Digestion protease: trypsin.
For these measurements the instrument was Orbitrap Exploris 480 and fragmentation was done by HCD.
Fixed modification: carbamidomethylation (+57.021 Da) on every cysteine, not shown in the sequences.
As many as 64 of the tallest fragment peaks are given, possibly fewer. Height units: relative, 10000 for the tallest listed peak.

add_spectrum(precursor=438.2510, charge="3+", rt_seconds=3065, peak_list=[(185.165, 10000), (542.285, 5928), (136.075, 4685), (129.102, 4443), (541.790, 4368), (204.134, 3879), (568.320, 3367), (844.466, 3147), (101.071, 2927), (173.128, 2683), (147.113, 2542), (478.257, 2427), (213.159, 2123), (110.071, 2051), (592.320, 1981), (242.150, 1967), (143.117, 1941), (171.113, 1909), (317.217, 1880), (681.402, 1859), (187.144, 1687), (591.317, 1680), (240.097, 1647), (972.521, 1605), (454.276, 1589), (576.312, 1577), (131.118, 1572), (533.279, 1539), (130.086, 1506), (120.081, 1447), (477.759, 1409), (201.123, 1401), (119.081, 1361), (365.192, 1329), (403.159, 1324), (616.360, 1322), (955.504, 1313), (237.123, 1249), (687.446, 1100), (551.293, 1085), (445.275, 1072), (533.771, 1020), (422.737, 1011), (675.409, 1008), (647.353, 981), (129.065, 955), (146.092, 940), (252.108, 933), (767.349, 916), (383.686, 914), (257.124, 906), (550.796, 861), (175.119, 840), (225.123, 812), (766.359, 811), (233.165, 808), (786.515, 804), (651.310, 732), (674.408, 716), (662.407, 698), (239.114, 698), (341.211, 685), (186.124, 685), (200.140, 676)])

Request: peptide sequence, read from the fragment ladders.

For precursor m/z 438.2510 and charge 3+: neutral mass 1311.731 Da.

The y-ion series, read from the C-terminus, with a start of 19.018 (water plus a proton):
y1 147.113: +128.095 = K
y2 204.134: +57.021 = G
y3 317.217: +113.083 = L/I
y4 454.276: +137.059 = H
y5 568.320: +114.044 = N
y6 681.402: +113.082 = L/I
y7 844.466: +163.064 = Y
y8 972.521: +128.055 = Q
Gap between the last y ion and the whole peptide (MH+): 340.22 = an unresolved gap

Putting the steps together: {340.22}QYLNHLGK. This is not a full sequence. Any L could be I.

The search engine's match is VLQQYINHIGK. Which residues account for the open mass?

- VLQ: calculated 340.211, observed 340.22
Calculated mass 1311.730 Da; observed 1311.731 Da.

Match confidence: 99%
Ion assignments: 101.071 (Q immonium); 110.071 (H immonium); 129.102 (y_1-H2O); 130.086 (y_1-NH3); 136.075 (Y immonium); 143.117 (IG-CO internal); 147.113 (y_1); 171.113 (IG internal); 185.165 (a_2); 186.124 (y_2-H2O); 204.134 (y_2); 213.159 (b_2); 242.150 (LQ internal); 252.108 (NH internal); 257.124 (QQ internal); 317.217 (y_3); 365.192 (INH internal); 422.737 (y_7 2+); 454.276 (y_4); 478.257 (y_8-NH3 2+); 542.285 (y_9-NH3 2+); 550.796 (y_9 2+); 551.293 (y_5-NH3); 568.320 (y_5); 681.402 (y_6); 844.466 (y_7); 955.504 (y_8-NH3); 972.521 (y_8)